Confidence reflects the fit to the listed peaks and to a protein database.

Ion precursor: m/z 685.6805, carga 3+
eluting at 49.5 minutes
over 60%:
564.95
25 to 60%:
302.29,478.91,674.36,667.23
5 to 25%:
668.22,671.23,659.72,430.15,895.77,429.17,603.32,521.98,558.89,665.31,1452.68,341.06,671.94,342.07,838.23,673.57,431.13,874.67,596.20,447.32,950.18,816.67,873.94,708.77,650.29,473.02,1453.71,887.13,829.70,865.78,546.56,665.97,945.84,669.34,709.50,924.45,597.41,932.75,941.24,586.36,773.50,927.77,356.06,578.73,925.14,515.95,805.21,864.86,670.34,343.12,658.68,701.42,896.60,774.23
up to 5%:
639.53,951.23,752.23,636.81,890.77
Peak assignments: 447.32 y4 | 603.32 y5 +R | 302.29 y5^2 | 473.02 y8^2 +LLD | 546.56 y9^2 +F | 596.20 y10^2 +V | 674.36 y11^2 +R | 478.91 y12^3 +S | 521.98 y13^3 +E | 564.95 y14^3 +E | 636.81 y16^3 +TD | 1452.68 b12 | 805.21 b13^2 +R | 890.77 b15^2 +GN | 941.24 b16^2 +T | 429.17 y4-H2O | 430.15 y4-NH3 | 586.36 y5-NH3 | 701.42 y6-NH3 | 1453.71 b12+i
Best match: FTDEESRVFLLDRGNTR 0.99
Modified residues: none; Chemical formula: C88H139N27O30; Matched intensity: 46%; Backbone bonds with an ion: 12 of 16; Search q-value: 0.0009; Organism: Homo sapiens

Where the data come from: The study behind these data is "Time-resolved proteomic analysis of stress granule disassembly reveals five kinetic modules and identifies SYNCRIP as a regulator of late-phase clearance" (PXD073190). Sampled organism(s): Homo sapiens. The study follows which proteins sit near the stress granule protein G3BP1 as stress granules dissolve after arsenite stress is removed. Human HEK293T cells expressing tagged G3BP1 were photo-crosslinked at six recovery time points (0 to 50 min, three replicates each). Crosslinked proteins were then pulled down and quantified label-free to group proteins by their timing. Recorded for this sample: strain: HEK293T; material: stress granule cores (cells); genotype: Halo-FLAG-G3BP1 expression; treatment: sodium arsenite stress then recovery, VL1 UV crosslinking; dose: 300 µM arsenite, 30 min; extract: anti-FLAG immunoprecipitation of G3BP1-proximal proteins. Digestion of the proteins employed trypsin. Acquisition: CID on LTQ Orbitrap. Fragment m/z values are accurate only to about 0.5.